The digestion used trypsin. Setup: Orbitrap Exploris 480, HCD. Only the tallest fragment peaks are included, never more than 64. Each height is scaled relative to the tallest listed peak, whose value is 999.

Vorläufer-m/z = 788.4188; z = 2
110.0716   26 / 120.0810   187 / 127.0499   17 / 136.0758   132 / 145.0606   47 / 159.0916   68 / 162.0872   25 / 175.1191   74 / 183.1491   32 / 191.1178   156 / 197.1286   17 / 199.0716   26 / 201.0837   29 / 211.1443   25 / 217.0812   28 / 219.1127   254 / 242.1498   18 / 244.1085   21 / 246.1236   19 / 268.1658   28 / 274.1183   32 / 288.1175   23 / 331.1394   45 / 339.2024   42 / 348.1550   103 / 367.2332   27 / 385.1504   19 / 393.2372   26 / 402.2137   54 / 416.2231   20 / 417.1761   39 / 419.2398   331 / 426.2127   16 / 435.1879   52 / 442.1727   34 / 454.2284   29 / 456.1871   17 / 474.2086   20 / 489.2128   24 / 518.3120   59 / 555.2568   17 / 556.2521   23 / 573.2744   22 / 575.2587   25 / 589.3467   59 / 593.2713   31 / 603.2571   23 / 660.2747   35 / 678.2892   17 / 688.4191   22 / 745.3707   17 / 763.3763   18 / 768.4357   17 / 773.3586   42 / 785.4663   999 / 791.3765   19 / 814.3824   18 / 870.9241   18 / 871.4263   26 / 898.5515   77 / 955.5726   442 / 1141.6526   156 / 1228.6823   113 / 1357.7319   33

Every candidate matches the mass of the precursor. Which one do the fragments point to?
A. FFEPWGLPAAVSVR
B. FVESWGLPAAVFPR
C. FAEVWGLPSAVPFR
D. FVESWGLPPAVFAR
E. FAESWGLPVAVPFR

E
Per candidate, the matched b and y ions number 1 for A, 4 for B, 8 for C, 1 for D and 17 for E.

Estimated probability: 99%
Ions assigned:
mz,ion
120.08,imm. F
159.09,imm. W
175.12,y1
183.15,internal LP-CO
191.12,a2
197.13,internal PV
199.07,internal ES-H2O
211.14,internal LP
217.08,internal ES
219.11,b2
244.11,internal WG
246.12,internal SW-CO
268.17,internal GLP
274.12,internal SW
288.12,internal AES
331.14,internal SWG
348.16,b3
367.23,internal GLPV
393.24,y7^2
402.21,y3-NH3
417.18,b4-H2O
419.24,y3
435.19,b4
518.31,y4
589.35,y5
603.26,b5-H2O
660.27,b6-H2O
678.29,b6
688.42,y6
763.38,a7
768.44,y7-NH3
773.36,b7-H2O
785.47,y7
791.38,b7
898.55,y8
955.57,y9
1141.65,y10
1228.68,y11
1357.73,y12